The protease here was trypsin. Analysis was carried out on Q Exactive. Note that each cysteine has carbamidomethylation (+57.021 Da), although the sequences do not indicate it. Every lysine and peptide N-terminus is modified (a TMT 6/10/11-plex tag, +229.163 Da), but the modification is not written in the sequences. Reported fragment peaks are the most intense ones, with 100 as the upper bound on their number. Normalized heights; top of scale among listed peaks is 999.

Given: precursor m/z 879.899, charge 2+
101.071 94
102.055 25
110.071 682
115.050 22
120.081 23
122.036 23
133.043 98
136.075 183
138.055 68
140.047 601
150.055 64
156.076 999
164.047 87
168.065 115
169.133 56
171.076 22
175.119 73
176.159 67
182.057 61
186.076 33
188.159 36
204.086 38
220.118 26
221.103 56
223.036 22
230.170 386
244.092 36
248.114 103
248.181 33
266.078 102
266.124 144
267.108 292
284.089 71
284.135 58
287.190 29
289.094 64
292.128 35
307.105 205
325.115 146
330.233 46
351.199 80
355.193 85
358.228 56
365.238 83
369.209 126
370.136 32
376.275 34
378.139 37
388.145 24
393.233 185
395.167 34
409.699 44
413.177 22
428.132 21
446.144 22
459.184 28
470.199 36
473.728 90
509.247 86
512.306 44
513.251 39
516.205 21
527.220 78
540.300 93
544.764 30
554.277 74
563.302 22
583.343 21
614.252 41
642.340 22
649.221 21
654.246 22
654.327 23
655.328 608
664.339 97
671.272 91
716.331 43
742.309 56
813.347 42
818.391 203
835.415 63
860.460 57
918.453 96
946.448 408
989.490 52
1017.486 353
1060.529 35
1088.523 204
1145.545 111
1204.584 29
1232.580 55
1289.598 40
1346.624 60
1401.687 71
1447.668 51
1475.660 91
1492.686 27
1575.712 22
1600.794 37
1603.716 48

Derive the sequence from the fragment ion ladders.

For precursor m/z 879.899 and charge 2+: neutral mass 1757.783 Da.

y ladder from the C-terminus, baseline water + proton = 19.018:
y1 156.076: +137.058 = H
y2 284.135: +128.059 = Q
y3 413.177: +129.042 = E
y4 470.199: +57.022 = G
y5 527.220: +57.021 = G
y6 614.252: +87.032 = S
y7 671.272: +57.020 = G
y8 742.309: +71.037 = A
y9 813.347: +71.038 = A
Delta (MH+ - last y): 945.44 = a stretch of undetermined residues

b series, read from the N-terminus, starting from a proton (1.007):
b1 393.233: +392.226 = Y with the terminal +229.16
b2 540.300: +147.067 = F
b3 655.328: +115.028 = D
b4 818.391: +163.063 = Y
b5 946.448: +128.057 = Q
b6 1017.486: +71.038 = A
b7 1088.523: +71.037 = A
b8 1145.545: +57.022 = G
b9 1232.580: +87.035 = S
b10 1289.598: +57.018 = G
b11 1346.624: +57.026 = G
b12 1475.660: +129.036 = E
b13 1603.716: +128.056 = Q
Difference between MH+ less water and the last b ion: 137.06 = H

With a calculated mass of 1757.785 Da, YFDYQAAGSGGEQH is the matched peptide.

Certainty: 0.99
Interpreted peaks: 101.071 (Imm-Q) | 102.055 (Imm-E) | 110.071 (Imm-H) | 115.050 (internal GG) | 120.081 (Imm-F) | 136.075 (Imm-Y) | 156.076 (y1) | 230.170 (cleaved tag) | 244.092 (internal GGE) | 266.124 (y2-H2O) | 267.108 (y2-NH3) | 284.135 (y2) | 292.128 (internal YQ) | 365.238 (a1) | 393.233 (b1) | 395.167 (y3-H2O) | 413.177 (y3) | 470.199 (y4) | 512.306 (a2) | 527.220 (y5) | 540.300 (b2) | 614.252 (y6) | 654.246 (y7-NH3) | 655.328 (b3) | 671.272 (y7) | 742.309 (y8) | 813.347 (y9) | 818.391 (b4) | 918.453 (a5) | 946.448 (b5) | 989.490 (a6) | 1017.486 (b6) | 1060.529 (a7) | 1088.523 (b7) | 1145.545 (b8) | 1204.584 (a9) | 1232.580 (b9) | 1289.598 (b10) | 1346.624 (b11) | 1447.668 (a12) | 1475.660 (b12) | 1603.716 (b13)